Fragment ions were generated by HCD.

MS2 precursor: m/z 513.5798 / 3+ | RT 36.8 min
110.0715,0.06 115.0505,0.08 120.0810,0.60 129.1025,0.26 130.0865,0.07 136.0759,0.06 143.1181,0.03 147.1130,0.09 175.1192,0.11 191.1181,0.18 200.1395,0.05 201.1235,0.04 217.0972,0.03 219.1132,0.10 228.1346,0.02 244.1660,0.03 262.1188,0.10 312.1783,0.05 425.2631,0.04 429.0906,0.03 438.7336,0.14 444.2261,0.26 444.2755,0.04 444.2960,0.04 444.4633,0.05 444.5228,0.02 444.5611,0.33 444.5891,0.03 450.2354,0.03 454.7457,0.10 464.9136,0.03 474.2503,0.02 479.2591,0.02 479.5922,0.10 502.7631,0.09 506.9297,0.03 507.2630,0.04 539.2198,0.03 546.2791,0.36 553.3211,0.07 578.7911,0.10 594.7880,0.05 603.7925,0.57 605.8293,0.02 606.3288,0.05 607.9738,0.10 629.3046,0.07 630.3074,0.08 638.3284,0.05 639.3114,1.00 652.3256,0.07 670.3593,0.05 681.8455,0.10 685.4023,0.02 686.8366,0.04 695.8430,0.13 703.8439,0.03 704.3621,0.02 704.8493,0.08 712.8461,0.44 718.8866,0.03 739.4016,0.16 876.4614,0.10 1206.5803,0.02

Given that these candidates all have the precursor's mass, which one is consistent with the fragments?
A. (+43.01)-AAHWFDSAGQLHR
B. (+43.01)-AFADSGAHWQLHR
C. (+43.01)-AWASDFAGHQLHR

(+43.01)-AFADSGAHWQLHR (B).

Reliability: 99%
Fragment assignments: 639.3114 -> y11++; 120.0810 -> immonium F; 603.7925 -> y10++; 712.8461 -> y12++; 546.2791 -> y9++; 191.1181 -> int(FA-CO); 739.4016 -> y5+; 438.7336 -> y6++; 175.1192 -> y1+; 262.1188 -> b2+; 876.4614 -> y6+; 219.1132 -> int(FA); 502.7631 -> y8++; 630.3074 -> y11-H2O++; 115.0505 -> b1+; 553.3211 -> y4+; 110.0715 -> immonium H; 594.7880 -> y10-H2O++; 312.1783 -> y2+; 425.2631 -> y3+; 703.8439 -> y12-H2O++; 474.2503 -> y7++; 1206.5803 -> y10+